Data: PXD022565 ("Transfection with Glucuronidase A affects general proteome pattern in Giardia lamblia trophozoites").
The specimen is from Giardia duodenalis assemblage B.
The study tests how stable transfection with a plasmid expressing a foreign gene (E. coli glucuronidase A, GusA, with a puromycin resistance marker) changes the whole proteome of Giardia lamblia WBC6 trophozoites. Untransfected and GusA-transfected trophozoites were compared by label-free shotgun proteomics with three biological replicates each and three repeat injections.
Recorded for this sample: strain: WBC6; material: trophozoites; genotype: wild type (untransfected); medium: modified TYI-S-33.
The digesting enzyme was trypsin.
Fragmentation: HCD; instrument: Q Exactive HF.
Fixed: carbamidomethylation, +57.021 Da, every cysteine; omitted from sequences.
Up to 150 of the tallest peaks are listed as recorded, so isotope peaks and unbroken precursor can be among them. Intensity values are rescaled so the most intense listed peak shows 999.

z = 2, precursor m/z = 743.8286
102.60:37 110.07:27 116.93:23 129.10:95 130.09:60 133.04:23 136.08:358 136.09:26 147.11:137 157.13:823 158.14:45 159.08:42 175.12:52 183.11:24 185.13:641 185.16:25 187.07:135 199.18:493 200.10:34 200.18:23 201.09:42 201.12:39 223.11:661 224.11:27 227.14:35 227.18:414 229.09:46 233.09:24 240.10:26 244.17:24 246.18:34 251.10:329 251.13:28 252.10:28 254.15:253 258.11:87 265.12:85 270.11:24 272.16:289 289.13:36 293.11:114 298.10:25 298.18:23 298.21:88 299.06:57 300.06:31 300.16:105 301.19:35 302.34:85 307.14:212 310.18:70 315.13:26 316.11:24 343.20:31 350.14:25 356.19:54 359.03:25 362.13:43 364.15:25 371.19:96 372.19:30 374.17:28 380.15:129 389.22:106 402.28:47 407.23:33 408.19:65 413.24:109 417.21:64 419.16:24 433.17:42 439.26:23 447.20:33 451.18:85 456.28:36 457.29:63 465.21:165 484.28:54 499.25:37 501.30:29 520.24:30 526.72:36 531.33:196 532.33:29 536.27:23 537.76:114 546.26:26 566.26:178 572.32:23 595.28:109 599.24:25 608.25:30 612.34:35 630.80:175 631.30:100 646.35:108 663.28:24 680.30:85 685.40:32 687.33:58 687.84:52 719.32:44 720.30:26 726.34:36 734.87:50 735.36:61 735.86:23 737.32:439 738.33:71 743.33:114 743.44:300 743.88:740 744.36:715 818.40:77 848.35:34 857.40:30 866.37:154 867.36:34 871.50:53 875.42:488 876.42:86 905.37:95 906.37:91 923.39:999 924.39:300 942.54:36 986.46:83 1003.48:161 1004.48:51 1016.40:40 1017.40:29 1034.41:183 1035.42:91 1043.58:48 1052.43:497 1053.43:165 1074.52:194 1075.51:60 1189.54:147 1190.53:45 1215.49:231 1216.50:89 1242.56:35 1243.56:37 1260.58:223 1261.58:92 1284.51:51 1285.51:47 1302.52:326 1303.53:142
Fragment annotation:
m/z 147.11: y1
m/z 307.14: y2
m/z 408.19: y3
m/z 465.21: y4
m/z 566.26: y5
m/z 680.30: y6
m/z 737.32: y7
m/z 866.37: y8
m/z 923.39: y9
m/z 1052.43: y10
m/z 526.72: y10^2+
m/z 1215.49: y11
m/z 608.25: y11^2+
m/z 1302.52: y12
m/z 185.13: b2
m/z 272.16: b3
m/z 129.10: y1-H2O
m/z 130.09: y1-NH3
m/z 289.13: y2-H2O
m/z 447.20: y4-H2O
m/z 663.28: y6-NH3
m/z 719.32: y7-H2O
m/z 720.30: y7-NH3
m/z 848.35: y8-H2O
m/z 905.37: y9-H2O
m/z 1034.41: y10-H2O
m/z 599.24: y11-H2O^2+
m/z 1284.51: y12-H2O
m/z 254.15: b3-H2O
m/z 417.21: b4-H2O
m/z 546.26: b5-H2O
m/z 157.13: a2
m/z 244.17: a3
m/z 159.08: int(TG)
m/z 183.11: int(LS-H2O)
m/z 187.07: int(EG)
m/z 201.12: int(LS)
m/z 223.11: int(SY-CO)
m/z 233.09: int(SY-H2O)
m/z 251.10: int(SY)
m/z 265.12: int(YE-CO)
m/z 293.11: int(YE)
m/z 298.10: int(EGE-H2O)
m/z 316.11: int(EGE)
m/z 350.14: int(YEG)
m/z 362.13: int(SYE-H2O)
m/z 374.17: int(NTGT)
m/z 380.15: int(SYE)
m/z 133.04: imm C(cam)
m/z 136.08: imm Y
m/z 158.14: a2 M+1
m/z 224.11: int(SY-CO) M+1
m/z 252.10: int(SY) M+1
m/z 738.33: y7 M+1
m/z 867.36: y8 M+1
m/z 906.37: y9-H2O M+1
m/z 924.39: y9 M+1
m/z 1035.42: y10-H2O M+1
m/z 1053.43: y10 M+1
m/z 1216.50: y11 M+1
m/z 1285.51: y12-H2O M+1
m/z 1303.53: y12 M+1
Matches:
1) ALSYEGEGNTGTCK	almost certain, 99%
Modifications: only the fixed ones
Formula: C60H95N17O25S
Calculated monoisotopic mass: 1485.6406 Da
Measured neutral mass: 1485.643 Da
Looks chimeric with: LLADAQGGDDERVK (2+, m/z 743.88): b2 227.18, y2 246.18, b3 298.21, y3 402.28, b4 413.24, b5 484.28, y4 531.33, b6 612.34, y5 646.35, y7 818.40, y8 875.42, y9 1003.48, y10 1074.52, y11 1189.54, y12 1260.58